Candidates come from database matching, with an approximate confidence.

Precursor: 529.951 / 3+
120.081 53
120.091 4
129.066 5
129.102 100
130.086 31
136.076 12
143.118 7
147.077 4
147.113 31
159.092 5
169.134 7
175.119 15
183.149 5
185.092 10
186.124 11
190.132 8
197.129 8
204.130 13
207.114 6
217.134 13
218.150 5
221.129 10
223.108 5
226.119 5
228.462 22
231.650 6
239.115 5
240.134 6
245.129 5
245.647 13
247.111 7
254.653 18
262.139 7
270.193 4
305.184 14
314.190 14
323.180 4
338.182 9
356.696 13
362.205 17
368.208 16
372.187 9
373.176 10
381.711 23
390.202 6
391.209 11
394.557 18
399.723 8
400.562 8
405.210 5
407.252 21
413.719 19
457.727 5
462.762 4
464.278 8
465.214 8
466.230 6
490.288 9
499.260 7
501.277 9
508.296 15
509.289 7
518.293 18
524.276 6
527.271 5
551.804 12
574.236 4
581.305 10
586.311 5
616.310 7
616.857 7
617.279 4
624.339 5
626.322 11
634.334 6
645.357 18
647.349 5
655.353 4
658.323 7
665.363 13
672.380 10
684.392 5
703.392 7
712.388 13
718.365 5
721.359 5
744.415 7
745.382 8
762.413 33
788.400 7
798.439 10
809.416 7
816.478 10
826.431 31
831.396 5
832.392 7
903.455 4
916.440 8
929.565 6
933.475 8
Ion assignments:
- imm(F), 120.081
- y1-H2O, 129.102
- y1-NH3, 130.086
- y1, 147.113
- b3^2, 204.130
- int. PF-CO, 217.134
- int. HT, 239.115
- int. PF, 245.129
- b4-H2O^2, 245.647
- b4^2, 254.653
- y2, 262.139
- b2, 270.193
- b6^2, 356.696
- y3-H2O, 372.187
- y3-NH3, 373.176
- y6^2, 381.711
- y3, 390.202
- b7-NH3^2, 405.210
- b3, 407.252
- b7^2, 413.719
- b4-H2O, 490.288
- b4, 508.296
- y4, 518.293
- parent-NH3^3, 524.276
- b9-NH3^2, 527.271
- int. PFKQD, 616.310
- y5-H2O, 647.349
- y5, 665.363
- a6, 684.392
- b6, 712.388
- y6-NH3, 745.382
- y6, 762.413
- a7, 798.439
- b7, 826.431
- y8-NH3, 916.440
- y8, 933.475
Assignment: RLHTFGNPFKQDK (near certain, 99%)
Formula: C72H110N22O19; Calculated monoisotopic mass: 1586.8318 Da; Share of listed intensity explained: 53%; Bond coverage: 11 of 12; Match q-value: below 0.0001; Precursor neutral mass: 1586.831 Da; Stretches of unproven order: R1-L2

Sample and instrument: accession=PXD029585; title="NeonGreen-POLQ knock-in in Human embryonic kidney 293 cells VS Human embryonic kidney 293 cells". Source species: Homo sapiens. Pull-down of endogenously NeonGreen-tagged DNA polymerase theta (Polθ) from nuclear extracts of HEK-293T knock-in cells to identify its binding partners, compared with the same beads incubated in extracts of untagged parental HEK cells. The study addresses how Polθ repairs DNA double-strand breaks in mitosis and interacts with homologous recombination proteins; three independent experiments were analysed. The digestion used trypsin. Precursors were fragmented using HCD; instrument: Orbitrap Exploris 480.